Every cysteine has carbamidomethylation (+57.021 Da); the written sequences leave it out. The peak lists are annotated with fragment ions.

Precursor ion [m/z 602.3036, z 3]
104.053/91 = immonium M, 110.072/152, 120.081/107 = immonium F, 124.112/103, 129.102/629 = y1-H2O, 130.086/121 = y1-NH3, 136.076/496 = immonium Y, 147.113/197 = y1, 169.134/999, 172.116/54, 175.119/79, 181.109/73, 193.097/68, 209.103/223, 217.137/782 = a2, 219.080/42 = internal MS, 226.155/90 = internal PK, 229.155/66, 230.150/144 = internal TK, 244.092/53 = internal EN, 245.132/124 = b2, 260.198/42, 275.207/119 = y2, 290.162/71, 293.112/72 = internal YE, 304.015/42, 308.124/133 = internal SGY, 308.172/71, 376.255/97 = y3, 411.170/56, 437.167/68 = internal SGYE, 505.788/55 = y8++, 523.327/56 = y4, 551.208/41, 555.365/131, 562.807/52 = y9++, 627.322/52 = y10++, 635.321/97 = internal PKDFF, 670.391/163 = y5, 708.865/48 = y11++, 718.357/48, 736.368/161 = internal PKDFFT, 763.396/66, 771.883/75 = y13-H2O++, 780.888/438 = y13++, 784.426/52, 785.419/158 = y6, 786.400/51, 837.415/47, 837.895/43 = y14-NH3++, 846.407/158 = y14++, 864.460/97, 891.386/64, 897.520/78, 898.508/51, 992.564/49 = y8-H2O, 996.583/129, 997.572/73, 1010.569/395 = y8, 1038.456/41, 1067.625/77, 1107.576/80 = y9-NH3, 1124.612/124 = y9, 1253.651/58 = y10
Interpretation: IMSGYENPKDFFTKK [confident, 99%]
Modifications: none
Calculated monoisotopic mass: 1803.8866 Da
Organism: Helicobacter cinaedi
Observed mass: 1803.889 Da
Residues the ladder does not order: S3-G4, P8-K9

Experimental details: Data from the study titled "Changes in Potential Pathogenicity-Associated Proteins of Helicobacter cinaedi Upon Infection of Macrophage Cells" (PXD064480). Sample source (organism): Helicobacter cinaedi CCUG 18818 = ATCC BAA-847. Sample conditions: strain: ATCC BAA-847. Proteins were digested with trypsin. Instrument: Q Exactive HF.